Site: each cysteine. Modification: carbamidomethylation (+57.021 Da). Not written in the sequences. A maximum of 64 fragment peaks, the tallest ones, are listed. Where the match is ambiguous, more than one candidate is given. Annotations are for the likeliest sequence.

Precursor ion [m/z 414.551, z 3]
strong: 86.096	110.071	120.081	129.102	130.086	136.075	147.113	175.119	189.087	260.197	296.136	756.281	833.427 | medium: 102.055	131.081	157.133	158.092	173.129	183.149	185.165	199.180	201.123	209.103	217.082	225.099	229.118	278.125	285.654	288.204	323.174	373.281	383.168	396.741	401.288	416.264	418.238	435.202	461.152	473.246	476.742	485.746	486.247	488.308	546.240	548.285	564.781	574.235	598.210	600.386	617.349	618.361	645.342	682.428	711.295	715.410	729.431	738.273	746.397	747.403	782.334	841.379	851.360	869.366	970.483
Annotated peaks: 147.11 is y(1) +K, 260.20 is y(2) +L, 373.28 is y(3) +L, 488.31 is y(4) +D, 617.35 is y(5) +E, 746.40 is y(6) +E, 833.43 is y(7) +S, 970.48 is y(8) +H, 485.75 is y(8)++, 564.78 is y(10)++ +SA, 201.12 is b(2) +LS, 869.37 is b(8), 129.10 is y(1)-H2O, 130.09 is y(1)-NH3, 476.74 is y(8)-H2O++, 851.36 is b(8)-H2O, 173.13 is a(2), 189.09 is int SE-CO, 209.10 is int AH, 217.08 is int SE, 225.10 is int HS, 229.12 is int DL, 278.13 is int SAH-H2O, 296.14 is int SAH, 383.17 is int SAHS, 461.15 is int SEED, 86.10 is Imm-L/I, 102.06 is Imm-E, 110.07 is Imm-H, 486.25 is y(8)++ M+1
Shortlist:
- LSAHSEEDLLK (confidence 99%)
Mods: none
Chemical formula: C53H88N14O20
Cleavages seen: 10 of 10
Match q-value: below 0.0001
Protein: Tho complex subunit 7 (TGME49_294780, A0A125YWG3)
Neutral mass: 1240.631 Da
Order not fixed by the main ion series: none

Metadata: Taxon: Toxoplasma gondii ME49. Recorded for this sample: strain: ME49; extract: in-gel tryptic digest. The sample was digested using trypsin. Data acquired on Orbitrap Eclipse.